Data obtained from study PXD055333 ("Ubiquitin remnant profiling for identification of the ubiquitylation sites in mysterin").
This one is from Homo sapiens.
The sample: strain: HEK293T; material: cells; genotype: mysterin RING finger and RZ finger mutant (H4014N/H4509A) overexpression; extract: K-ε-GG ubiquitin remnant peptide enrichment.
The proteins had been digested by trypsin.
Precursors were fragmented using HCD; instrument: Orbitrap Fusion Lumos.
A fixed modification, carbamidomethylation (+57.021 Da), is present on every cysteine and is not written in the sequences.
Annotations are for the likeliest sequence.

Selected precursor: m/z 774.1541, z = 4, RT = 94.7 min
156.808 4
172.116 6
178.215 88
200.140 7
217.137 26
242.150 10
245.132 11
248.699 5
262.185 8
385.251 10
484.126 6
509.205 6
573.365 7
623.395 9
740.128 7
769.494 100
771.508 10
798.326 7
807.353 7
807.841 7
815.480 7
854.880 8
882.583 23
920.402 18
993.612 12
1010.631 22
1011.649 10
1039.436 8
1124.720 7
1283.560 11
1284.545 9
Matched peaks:
769.49  y6
217.14  a2
882.58  y7
1010.63  y8
920.40  b17-H2O 2+
993.61  y8-NH3
1283.56  b11
245.13  b2
242.15  int. LQ
385.25  y6 2+
573.37  y4
Shortlist:
1) MLQDDDDTVHLPFEGGSLLQIPVK[GG]ALK [0.60]
Precursor neutral mass: 3092.587 Da